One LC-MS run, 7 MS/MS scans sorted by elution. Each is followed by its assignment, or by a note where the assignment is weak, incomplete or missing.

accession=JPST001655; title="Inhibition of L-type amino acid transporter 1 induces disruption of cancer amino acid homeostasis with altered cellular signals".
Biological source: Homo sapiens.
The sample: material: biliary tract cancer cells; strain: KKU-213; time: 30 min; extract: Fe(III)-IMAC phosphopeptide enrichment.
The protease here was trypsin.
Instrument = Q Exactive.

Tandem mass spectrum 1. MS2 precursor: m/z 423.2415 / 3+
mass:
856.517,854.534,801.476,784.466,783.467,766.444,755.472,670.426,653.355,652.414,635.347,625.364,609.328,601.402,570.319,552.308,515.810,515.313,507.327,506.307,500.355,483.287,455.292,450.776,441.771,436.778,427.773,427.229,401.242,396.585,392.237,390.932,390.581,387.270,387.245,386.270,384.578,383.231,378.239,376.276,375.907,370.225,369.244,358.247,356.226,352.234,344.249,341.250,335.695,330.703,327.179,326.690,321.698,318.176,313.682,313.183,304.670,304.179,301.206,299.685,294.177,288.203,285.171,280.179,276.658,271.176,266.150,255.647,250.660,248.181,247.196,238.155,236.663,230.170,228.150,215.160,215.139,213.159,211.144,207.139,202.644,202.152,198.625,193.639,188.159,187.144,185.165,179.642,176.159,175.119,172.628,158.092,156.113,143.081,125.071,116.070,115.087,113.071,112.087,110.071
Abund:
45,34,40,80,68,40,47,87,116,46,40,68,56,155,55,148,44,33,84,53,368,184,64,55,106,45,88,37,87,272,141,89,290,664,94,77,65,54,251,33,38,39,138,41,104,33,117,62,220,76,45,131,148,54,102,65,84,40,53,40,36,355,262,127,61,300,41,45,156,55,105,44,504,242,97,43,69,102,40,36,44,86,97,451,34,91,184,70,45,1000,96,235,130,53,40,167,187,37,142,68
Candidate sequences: {"(tmt)-RNS(ph)TIVLR": 0.95}
Precursor mass error: +1.1 ppm; Cleavages seen: 7 of 7; From protein: Neuron navigator 1 (NAV1, Q8NEY1)
Fragment annotation:
- 175.119: y1
- 288.203: y2
- 387.270: y3
- 500.355: y4
- 601.402: y5
- 301.206: y5++
- 386.270: b1
- 193.639: b1++
- 250.660: b2++
- 158.092: y1-NH3
- 271.176: y2-NH3
- 670.426: y6-H3PO4
- 784.466: y7-H3PO4
- 483.287: b2-NH3
- 285.171: b3-H3PO4++
- 335.695: b4-H3PO4++
- 783.467: b5-H3PO4
- 392.237: b5-H3PO4++
- 441.771: b6-H3PO4++
- 390.581: precursor-H3PO4+++
- 185.165: internal IV-CO
- 187.144: internal TI-CO
- 213.159: internal IV
- 215.139: internal TI
- 112.087: Imm-R-NH3
- 230.170: cleaved tag

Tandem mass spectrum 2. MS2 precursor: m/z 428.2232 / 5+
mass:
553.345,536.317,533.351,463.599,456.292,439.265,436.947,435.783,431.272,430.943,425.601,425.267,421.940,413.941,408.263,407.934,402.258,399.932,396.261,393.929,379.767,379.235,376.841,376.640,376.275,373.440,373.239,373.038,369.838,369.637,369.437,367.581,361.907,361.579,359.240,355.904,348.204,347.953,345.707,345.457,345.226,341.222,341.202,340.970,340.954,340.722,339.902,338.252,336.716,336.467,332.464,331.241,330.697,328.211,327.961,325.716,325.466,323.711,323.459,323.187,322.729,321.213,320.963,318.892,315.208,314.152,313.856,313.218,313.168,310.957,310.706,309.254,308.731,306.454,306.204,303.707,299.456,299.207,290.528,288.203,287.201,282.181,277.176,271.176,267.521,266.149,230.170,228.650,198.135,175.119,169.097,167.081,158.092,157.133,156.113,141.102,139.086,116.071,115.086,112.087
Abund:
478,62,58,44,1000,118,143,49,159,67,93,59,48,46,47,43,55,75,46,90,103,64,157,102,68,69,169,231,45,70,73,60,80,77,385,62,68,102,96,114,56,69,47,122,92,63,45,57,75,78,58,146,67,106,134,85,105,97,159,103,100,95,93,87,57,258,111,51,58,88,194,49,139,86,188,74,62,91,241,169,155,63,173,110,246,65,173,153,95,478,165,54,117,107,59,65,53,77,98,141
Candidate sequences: {"(tmt)-M(ox)YSY(ph)PARVPPPPPIAR": 0.40, "(tmt)-M(ox)Y(ph)SYPARVPPPPPIAR": 0.30, "(tmt)-M(ox)YS(ph)YPARVPPPPPIAR": 0.20}
The site of the modification is ambiguous.
From protein: Heterogeneous nuclear ribonucleoproteins C1/C2 (HNRNPC, P07910)
Fragment annotation for the first candidate:
- 175.119: y1
- 359.240: y3
- 456.292: y4
- 228.650: y4++
- 553.345: y5
- 277.176: y5++
- 158.092: y1-NH3
- 439.265: y4-NH3
- 536.317: y5-NH3
- 282.181: internal PIA
- 379.235: internal PPIA
- 112.087: Imm-R-NH3
- 230.170: cleaved tag

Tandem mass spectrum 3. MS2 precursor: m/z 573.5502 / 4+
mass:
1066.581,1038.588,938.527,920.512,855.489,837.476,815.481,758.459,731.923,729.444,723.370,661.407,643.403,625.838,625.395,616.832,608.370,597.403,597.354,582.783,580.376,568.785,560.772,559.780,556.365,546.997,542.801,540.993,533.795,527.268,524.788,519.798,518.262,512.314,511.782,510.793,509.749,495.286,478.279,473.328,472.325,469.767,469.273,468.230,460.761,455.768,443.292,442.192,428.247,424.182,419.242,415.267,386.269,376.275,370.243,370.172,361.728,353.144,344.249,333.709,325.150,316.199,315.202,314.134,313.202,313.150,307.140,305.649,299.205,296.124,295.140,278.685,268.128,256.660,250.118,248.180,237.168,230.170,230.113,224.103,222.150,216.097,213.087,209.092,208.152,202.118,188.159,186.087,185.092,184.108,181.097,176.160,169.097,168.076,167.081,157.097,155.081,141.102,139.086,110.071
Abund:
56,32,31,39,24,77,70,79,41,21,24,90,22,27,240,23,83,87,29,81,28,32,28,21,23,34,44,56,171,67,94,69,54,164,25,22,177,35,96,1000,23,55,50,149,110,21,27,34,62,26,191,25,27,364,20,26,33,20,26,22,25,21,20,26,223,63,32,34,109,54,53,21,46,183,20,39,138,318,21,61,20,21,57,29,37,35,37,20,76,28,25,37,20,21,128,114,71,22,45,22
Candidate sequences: {"(tmt)-RGS(ph)LPDTQPSQGPSTPK(tmt)": 0.99}
Precursor mass error: -0.3 ppm; Cleavages seen: 11 of 16; From protein: Kinesin-like protein KIF18B (KIF18B, Q86Y91)
Fragment annotation:
- 376.275: y1
- 473.328: y2
- 237.168: y2++
- 661.407: y4
- 758.459: y5
- 815.481: y6
- 386.269: b1
- 443.292: b2
- 222.150: b2++
- 305.649: b3++
- 723.370: b4
- 468.230: b6++
- 582.783: b8++
- 556.365: y3-H2O
- 278.685: y3-H2O++
- 643.403: y4-H2O
- 512.314: b3-H3PO4
- 256.660: b3-H3PO4++
- 625.395: b4-H3PO4
- 313.202: b4-H3PO4++
- 361.728: b5-H3PO4++
- 837.476: b6-H3PO4
- 419.242: b6-H3PO4++
- 938.527: b7-H3PO4
- 469.767: b7-H3PO4++
- 509.749: b7-H2O++
- 1066.581: b8-H3PO4
- 533.795: b8-H3PO4++
- 625.838: b10-H3PO4++
- 155.081: internal GP
- 157.097: internal PS-CO
- 167.081: internal PS-H2O
- 185.092: internal PS
- 186.087: internal QG
- 202.118: internal TQ-CO
- 213.087: internal PD
- 216.097: internal SQ
- 230.113: internal TQ
- 295.140: internal QPS-H2O
- 296.124: internal PDT-H2O
- 313.150: internal QPS
- 314.134: internal PDT
- 370.172: internal PSQG
- 442.192: internal PDTQ
- 230.170: cleaved tag

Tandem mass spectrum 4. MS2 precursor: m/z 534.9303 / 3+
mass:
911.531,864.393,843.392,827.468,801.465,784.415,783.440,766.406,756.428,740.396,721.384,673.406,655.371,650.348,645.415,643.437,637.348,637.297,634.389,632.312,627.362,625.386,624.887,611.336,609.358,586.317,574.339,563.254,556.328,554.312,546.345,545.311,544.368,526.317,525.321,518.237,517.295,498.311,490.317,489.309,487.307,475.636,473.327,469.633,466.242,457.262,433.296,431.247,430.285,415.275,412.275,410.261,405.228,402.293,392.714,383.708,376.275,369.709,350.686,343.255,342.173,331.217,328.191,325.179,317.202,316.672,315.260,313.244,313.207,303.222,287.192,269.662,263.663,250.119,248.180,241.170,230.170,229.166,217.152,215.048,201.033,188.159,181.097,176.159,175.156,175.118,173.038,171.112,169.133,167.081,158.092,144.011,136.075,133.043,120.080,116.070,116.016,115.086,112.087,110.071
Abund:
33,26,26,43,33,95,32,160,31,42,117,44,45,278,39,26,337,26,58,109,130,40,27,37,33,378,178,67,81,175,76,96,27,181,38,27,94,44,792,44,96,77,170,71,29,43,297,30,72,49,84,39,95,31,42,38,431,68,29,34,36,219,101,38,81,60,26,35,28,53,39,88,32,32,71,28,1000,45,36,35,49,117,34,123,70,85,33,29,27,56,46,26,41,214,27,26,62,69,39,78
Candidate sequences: {"(tmt)-TWS(ph)PTAC(cam)GGK(tmt)": 0.98}
Precursor mass error: +0.7 ppm; Cleavages seen: 7 of 9; From protein: SH2 domain-containing adapter protein B (SHB, Q15464)
Fragment annotation:
- 376.275: y1
- 433.296: y2
- 217.152: y2++
- 490.317: y3
- 650.348: y4
- 721.384: y5
- 331.217: b1
- 517.295: b2
- 586.317: b3-H3PO4
- 784.415: b5-H3PO4
- 303.222: a1
- 133.043: Imm-C(cam)
- 230.170: cleaved tag

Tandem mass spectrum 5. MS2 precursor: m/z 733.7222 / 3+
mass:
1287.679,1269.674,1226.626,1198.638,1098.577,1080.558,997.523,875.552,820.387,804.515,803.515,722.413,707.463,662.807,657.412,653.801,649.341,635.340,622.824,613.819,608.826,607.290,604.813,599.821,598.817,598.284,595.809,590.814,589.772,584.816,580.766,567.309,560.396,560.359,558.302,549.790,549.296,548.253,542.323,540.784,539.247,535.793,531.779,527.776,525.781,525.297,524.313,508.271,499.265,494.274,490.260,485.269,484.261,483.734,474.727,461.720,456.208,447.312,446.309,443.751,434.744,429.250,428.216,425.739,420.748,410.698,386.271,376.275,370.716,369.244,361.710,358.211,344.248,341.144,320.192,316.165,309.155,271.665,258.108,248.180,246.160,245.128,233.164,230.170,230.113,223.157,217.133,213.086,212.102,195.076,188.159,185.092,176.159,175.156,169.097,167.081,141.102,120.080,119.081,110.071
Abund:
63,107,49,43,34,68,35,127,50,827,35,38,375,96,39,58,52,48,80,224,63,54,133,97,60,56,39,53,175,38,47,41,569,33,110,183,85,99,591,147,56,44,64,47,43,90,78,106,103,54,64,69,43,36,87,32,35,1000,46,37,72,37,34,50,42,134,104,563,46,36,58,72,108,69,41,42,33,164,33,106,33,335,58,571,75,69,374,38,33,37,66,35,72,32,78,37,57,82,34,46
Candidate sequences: {"(tmt)-RSS(ph)PTQETQAPFIAK(tmt)": 0.85, "(tmt)-RS(ph)SPTQETQAPFIAK(tmt)": 0.15}
The site of the modification is ambiguous.
Precursor mass error: -2.5 ppm; Cleavages seen: 9 of 14; From protein: Isoform 5 of Zinc finger protein 185 (ZNF185, O15231-5)
Fragment annotation for the first candidate:
- 376.275: y1
- 447.312: y2
- 560.396: y3
- 707.463: y4
- 804.515: y5
- 875.552: y6
- 386.271: b1
- 483.734: b6++
- 548.253: b7++
- 662.807: b9++
- 820.387: b12++
- 542.323: b3-H3PO4
- 271.665: b3-H3PO4++
- 320.192: b4-H3PO4++
- 370.716: b5-H3PO4++
- 410.698: b5-H2O++
- 434.744: b6-H3PO4++
- 474.727: b6-H2O++
- 997.523: b7-H3PO4
- 499.265: b7-H3PO4++
- 539.247: b7-H2O++
- 1098.577: b8-H3PO4
- 549.790: b8-H3PO4++
- 589.772: b8-H2O++
- 1226.626: b9-H3PO4
- 613.819: b9-H3PO4++
- 653.801: b9-H2O++
- 649.341: b10-H3PO4++
- 141.102: internal AP-CO
- 169.097: internal AP
- 212.102: internal TQ-H2O
- 217.133: internal PF-CO
- 230.113: internal TQ
- 245.128: internal PF
- 258.108: internal QE
- 316.165: internal APF
- 358.211: internal PFI
- 429.250: internal APFI
- 456.208: internal PTQE
- 120.080: Imm-F
- 230.170: cleaved tag

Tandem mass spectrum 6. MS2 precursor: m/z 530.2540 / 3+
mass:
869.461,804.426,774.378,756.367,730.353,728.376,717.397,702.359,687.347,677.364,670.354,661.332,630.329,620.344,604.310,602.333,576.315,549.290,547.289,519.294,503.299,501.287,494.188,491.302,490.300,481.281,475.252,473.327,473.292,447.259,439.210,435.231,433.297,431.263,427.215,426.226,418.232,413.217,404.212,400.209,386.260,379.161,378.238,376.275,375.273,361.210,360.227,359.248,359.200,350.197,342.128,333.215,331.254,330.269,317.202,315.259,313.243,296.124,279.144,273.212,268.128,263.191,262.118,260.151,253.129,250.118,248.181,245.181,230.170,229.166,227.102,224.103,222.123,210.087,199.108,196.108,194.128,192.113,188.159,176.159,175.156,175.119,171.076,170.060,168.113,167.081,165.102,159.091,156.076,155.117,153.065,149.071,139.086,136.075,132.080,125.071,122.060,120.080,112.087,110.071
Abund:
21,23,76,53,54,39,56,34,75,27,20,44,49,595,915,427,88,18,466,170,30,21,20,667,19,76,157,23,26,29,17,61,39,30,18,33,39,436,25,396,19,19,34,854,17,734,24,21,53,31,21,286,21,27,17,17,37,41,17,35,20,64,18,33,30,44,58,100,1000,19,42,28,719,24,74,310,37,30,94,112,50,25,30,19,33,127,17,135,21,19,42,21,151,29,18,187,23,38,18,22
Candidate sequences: {"(tmt)-MWGT(ph)SPEDK(tmt)": 0.60, "(tmt)-MWGTS(ph)PEDK(tmt)": 0.35}
The site of the modification is ambiguous.
From protein: mRNA (2'-O-methyladenosine-N(6)-)-methyltransferase (PCIF1, Q9H4Z3)
Fragment annotation for the first candidate:
- 376.275: y1
- 491.302: y2
- 620.344: y3
- 717.397: y4
- 359.200: y4++
- 804.426: y5
- 361.210: b1
- 547.289: b2
- 604.310: b3
- 359.248: y1-NH3
- 473.292: y2-H2O
- 602.333: y3-H2O
- 350.197: y4-H2O++
- 687.347: b4-H3PO4
- 774.378: b5-H3PO4
- 333.215: a1
- 519.294: a2
- 576.315: a3
- 199.108: internal PE-CO
- 227.102: internal PE
- 342.128: internal PED
- 159.091: Imm-W
- 230.170: cleaved tag

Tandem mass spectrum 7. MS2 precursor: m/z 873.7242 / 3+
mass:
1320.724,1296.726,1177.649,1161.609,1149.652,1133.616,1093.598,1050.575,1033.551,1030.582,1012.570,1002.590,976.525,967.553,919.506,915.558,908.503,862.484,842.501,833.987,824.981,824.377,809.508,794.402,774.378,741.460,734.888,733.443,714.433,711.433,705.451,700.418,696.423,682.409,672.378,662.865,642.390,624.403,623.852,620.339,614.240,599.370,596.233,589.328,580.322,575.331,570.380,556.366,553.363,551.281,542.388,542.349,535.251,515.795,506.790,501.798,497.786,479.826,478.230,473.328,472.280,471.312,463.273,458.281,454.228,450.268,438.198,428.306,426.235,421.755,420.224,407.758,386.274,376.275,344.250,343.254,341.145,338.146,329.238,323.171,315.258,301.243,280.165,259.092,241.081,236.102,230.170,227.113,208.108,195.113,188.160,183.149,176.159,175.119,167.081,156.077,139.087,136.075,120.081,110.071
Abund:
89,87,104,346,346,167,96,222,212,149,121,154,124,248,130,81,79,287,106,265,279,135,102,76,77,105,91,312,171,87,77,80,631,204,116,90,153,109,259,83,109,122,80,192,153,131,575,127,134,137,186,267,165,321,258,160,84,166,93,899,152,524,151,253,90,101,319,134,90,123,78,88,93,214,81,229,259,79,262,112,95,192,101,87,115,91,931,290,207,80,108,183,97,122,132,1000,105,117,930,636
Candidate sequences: {"(tmt)-RALASNTSFFSGC(cam)S(ph)PIEEEAH": 0.85}
Precursor mass error: -6.4 ppm; Cleavages seen: 11 of 20
Fragment annotation:
- 156.077: y1
- 227.113: y2
- 614.240: y5
- 824.377: y7
- 386.274: b1
- 842.501: b6
- 421.755: b6++
- 472.280: b7++
- 1030.582: b8
- 515.795: b8++
- 1177.649: b9
- 589.328: b9++
- 662.865: b10++
- 734.888: b12++
- 338.146: y3-H2O
- 596.233: y5-H2O
- 553.363: b3-NH3
- 624.403: b4-NH3
- 711.433: b5-NH3
- 463.273: b7-H2O++
- 1012.570: b8-H2O
- 506.790: b8-H2O++
- 580.322: b9-H2O++
- 1002.590: a8
- 1149.652: a9
- 110.071: Imm-H
- 120.081: Imm-F
- 230.170: cleaved tag